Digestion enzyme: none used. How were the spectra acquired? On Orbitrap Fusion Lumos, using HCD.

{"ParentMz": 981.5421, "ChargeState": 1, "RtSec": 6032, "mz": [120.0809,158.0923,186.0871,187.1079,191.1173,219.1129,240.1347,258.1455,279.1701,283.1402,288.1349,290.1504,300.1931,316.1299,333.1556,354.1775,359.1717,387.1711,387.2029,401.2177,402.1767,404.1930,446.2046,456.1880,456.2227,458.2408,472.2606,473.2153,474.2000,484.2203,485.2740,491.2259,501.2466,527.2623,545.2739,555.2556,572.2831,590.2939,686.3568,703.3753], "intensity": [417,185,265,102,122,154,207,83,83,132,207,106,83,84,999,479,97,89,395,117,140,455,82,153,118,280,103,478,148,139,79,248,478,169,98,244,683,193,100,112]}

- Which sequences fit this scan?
  NAFASVILF (very strong)

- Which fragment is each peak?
  279.1701 is y2, 186.0871 is b2, 333.1556 is b3, 404.1930 is b4, 491.2259 is b5, 590.2939 is b6, 703.3753 is b7, 473.2153 is b5-H2O, 474.2000 is b5-NH3, 572.2831 is b6-H2O, 686.3568 is b7-NH3, 158.0923 is a2, 187.1079 is internal SV, 191.1173 is internal AF-CO, 219.1129 is internal AF, 240.1347 is internal ASV-H2O, 258.1455 is internal ASV, 290.1504 is internal AFA, 300.1931 is internal SVI, 120.0809 is imm F

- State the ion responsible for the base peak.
  What appears at m/z 333.1556 is b3, namely the first 3 residues (NAF), charge 1+.

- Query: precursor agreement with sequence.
  m/z (calc) = 981.5404; error = +1.7 ppm.

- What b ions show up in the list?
  b2, b3, b4, b5, b6 and b7.